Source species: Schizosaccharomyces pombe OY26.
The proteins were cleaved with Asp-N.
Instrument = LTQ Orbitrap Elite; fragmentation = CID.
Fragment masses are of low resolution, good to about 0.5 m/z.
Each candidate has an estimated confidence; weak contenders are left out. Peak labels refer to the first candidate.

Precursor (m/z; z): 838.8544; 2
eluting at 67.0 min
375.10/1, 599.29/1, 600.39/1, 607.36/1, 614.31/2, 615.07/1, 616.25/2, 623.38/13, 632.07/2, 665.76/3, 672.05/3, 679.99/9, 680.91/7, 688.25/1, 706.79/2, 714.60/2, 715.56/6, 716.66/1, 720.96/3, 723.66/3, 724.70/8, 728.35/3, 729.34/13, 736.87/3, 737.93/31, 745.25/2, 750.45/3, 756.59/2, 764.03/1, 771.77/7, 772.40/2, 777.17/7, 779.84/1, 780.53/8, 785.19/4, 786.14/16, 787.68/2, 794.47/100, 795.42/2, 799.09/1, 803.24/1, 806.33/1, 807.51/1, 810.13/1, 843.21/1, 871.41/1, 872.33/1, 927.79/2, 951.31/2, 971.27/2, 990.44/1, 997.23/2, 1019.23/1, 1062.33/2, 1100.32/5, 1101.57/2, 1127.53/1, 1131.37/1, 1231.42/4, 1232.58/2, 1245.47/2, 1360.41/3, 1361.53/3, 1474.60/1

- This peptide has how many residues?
  A total of 14 residues.

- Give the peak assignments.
  616.25: b5+; 1100.32: b9+; 1231.42: b10+ +M; 1360.41: b11+ +E; 737.93: b12++ +N; 794.47: b13++ +I; 1232.58: b10+ iso1; 1361.53: b11+ iso1

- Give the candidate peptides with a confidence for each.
  #1 DNPEC(+57.02)ARQEMENIA, probability 99%

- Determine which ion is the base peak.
  For m/z 794.47, the assignment is b13++: the first 13 residues (DNPECARQEMENI), charge 2+.